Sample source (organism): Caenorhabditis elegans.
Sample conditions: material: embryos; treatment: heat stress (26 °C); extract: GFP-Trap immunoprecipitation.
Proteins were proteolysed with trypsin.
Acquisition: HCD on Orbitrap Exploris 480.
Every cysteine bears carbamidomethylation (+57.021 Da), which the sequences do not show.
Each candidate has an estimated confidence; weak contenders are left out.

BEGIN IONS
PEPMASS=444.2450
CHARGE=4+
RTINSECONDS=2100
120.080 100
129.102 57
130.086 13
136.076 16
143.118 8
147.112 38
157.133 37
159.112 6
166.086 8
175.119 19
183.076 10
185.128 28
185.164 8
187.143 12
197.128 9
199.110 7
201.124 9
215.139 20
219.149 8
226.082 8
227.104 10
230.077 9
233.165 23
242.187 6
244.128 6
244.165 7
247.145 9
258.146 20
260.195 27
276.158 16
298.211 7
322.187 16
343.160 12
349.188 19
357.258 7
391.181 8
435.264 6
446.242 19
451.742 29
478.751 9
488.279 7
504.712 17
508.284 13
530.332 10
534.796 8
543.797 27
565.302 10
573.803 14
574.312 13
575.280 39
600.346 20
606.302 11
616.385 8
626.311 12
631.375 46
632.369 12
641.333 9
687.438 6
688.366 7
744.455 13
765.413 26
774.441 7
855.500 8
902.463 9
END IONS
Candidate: KGYPEIALHFVKDEK
Estimated confidence: 99%
Could also be: n/a
Modified residues: none
Theoretical neutral mass: 1772.9461 Da
Precursor mass error: +2.7 ppm
Intensity explained: 59%
Bonds covered: 10 of 14
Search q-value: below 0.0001
Protein match: Coatomer subunit alpha (copa-1, Q9N4H7)
Observed mass: 1772.951 Da
Marked peaks:
ion	m/z
y1+	147.112
y2+	276.158
y3+	391.181
y6+	765.413
y7+	902.463
y7++	451.742
y8++	508.284
y9++	543.797
y10++	600.346
b3+	349.188
b4+	446.242
b5+	575.280
b6+	688.366
y1-H2O+	129.102
y1-NH3+	130.086
y2-H2O+	258.146
y9-H2O++	534.796
internal IA-CO	157.133
internal IA	185.128
internal PE-CO	199.110
internal FV-CO	219.149
internal PE	227.104
internal KD	244.128
internal FV	247.145
internal IAL	298.211
internal ALH	322.187
immonium F	120.080
immonium Y	136.076